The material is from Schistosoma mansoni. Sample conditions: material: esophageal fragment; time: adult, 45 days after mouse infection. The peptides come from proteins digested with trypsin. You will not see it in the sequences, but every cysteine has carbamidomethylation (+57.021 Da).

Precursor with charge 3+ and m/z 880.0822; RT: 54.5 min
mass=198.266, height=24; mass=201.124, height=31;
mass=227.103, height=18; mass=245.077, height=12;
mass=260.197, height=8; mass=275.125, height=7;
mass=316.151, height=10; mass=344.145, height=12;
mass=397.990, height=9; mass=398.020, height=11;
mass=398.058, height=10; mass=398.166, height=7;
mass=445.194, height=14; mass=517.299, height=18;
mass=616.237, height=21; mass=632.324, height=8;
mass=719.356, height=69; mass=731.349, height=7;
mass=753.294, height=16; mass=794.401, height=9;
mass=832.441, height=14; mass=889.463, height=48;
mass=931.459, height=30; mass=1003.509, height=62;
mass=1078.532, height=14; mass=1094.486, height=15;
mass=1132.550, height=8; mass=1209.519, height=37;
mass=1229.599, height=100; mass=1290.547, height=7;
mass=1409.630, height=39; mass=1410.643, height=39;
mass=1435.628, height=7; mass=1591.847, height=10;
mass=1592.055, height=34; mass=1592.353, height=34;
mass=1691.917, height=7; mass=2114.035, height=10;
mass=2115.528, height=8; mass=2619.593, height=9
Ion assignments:
y2	260.197
y4	517.299
y5	632.324
y6	719.356
y7	832.441
y8	889.463
y9	1003.509
y10	1132.550
y11	1229.599
b2	201.124
b3	316.151
b4	445.194
b7	794.401
b8	931.459
b9	1078.532
b12	1409.630
internal PE	227.103
internal DE	245.077
internal HH	275.125
internal VDE	344.145
internal PENG	398.166
b12 M+1	1410.643
Peptide call: TVDEVLHHFESDPENGLSDEQIK [0.99]
PTMs: none
Explained intensity: 68%
Bond coverage: 15 of 22
Measured neutral mass: 2637.225 Da